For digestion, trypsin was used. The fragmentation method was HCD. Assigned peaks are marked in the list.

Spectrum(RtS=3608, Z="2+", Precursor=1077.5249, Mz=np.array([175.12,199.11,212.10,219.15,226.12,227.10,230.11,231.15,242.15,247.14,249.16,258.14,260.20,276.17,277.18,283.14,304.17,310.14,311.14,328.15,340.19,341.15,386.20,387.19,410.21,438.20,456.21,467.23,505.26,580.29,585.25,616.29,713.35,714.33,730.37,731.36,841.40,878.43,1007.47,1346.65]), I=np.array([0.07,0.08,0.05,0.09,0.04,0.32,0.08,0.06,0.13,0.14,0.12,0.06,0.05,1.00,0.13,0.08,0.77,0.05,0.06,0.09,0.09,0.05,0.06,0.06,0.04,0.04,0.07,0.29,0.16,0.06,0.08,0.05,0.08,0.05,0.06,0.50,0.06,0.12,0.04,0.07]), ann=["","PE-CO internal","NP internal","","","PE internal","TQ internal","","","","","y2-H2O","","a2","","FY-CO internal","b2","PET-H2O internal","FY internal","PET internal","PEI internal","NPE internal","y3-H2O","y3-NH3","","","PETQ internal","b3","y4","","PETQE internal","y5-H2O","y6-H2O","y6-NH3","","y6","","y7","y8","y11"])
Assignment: (+57.02)-VFYLGGNPEIEFPETQEK
Est. probability: 0.35
Runners-up: none found